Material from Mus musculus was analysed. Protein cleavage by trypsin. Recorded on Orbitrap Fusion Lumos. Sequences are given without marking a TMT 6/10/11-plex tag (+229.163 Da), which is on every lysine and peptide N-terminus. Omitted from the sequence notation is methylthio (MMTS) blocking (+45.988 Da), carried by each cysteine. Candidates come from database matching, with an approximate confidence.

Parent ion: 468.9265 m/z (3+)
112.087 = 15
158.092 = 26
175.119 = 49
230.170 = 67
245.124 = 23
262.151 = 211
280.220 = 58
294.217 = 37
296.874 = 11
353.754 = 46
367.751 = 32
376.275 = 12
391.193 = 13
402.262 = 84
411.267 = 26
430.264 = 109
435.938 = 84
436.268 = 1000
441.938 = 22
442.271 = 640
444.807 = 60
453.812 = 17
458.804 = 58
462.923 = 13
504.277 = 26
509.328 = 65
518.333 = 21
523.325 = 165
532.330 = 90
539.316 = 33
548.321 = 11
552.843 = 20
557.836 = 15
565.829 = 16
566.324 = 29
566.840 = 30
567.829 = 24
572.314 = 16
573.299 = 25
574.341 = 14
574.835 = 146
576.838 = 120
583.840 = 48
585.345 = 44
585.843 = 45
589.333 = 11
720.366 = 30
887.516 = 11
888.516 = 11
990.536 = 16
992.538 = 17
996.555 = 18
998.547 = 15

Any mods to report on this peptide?
Yes, phosphorylation on S3.

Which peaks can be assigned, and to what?
y1 +R (175.119), y2 +S (262.151), y3 +E (391.193), y4 +L (504.277), b1^2+ +K (294.217), b2^2+ +F (367.751), b5^2+ +S(ph)LE (572.314), y1-NH3 (158.092), y2-NH3 (245.124), y5-H3PO4 (573.299), y6-H3PO4 (720.366), b3-H3PO4^2+ (402.262), b4-H3PO4^2+ (458.804), b5-H3PO4^2+ (523.325), b6-H3PO4^2+ (566.840), precursor-H3PO4^3+ (436.268), precursor-H2O^3+ (462.923), imm. R-NH3 (112.087), whole tag (230.170)

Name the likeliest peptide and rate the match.
* KFS(ph)LESR, probability 99%

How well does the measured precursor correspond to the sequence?
Calculation gives m/z 468.9266, hence an error of -0.2 ppm.

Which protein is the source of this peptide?
Obscurin (Obscn, A2AAJ9), residues 8106 to 8112.

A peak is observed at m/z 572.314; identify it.
What appears at m/z 572.314 is b5^2+, namely the first 5 residues (KFSLE), charge 2+.

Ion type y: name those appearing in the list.
y1, y2, y3 and y4.